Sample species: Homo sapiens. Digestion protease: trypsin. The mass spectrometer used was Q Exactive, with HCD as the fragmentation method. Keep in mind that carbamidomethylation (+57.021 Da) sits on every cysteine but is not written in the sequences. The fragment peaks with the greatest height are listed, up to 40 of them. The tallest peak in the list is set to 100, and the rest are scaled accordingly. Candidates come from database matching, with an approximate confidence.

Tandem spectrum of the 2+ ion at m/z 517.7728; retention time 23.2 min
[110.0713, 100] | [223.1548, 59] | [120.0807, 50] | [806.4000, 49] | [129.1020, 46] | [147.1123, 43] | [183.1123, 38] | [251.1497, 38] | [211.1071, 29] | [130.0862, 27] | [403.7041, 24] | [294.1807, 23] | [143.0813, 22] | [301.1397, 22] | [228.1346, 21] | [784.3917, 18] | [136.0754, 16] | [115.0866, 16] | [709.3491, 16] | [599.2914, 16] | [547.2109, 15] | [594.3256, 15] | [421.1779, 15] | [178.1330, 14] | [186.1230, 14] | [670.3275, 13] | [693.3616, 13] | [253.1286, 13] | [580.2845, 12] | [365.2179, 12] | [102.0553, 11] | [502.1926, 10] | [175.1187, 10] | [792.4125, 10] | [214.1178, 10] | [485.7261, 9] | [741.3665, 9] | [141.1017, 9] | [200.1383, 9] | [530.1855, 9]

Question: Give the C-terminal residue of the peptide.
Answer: K (lysine).

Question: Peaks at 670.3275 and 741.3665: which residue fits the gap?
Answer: The residue mass of alanine (A) is 71.0371, which matches the gap of 71.0390.

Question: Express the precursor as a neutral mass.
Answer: Subtract 1.00728 from the m/z and multiply the result by 2: 1033.531 Da.

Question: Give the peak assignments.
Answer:
147.1123 y1
294.1807 y2
365.2179 y3
784.3917 y7
251.1497 b2
599.2914 b5
670.3275 b6
741.3665 b7
129.1020 y1-H2O
130.0862 y1-NH3
223.1548 a2
115.0866 internal-AA-CO
143.0813 internal-AA
214.1178 internal-AAA
110.0713 imm. H
120.0807 imm. F
136.0754 imm. Y

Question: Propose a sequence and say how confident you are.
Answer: HLYNAAAFK [99%]

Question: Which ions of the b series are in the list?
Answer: b2, b5, b6 and b7.

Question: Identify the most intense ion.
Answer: The signal at m/z 110.0713 is annotated imm. H: the immonium ion of histidine.

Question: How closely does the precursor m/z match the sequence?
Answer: The calculated m/z equals 517.7745; accordingly, the error equals -3.3 ppm.

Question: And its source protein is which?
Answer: Interferon-related developmental regulator 2 (IFRD2, Q12894), residues 417 to 425.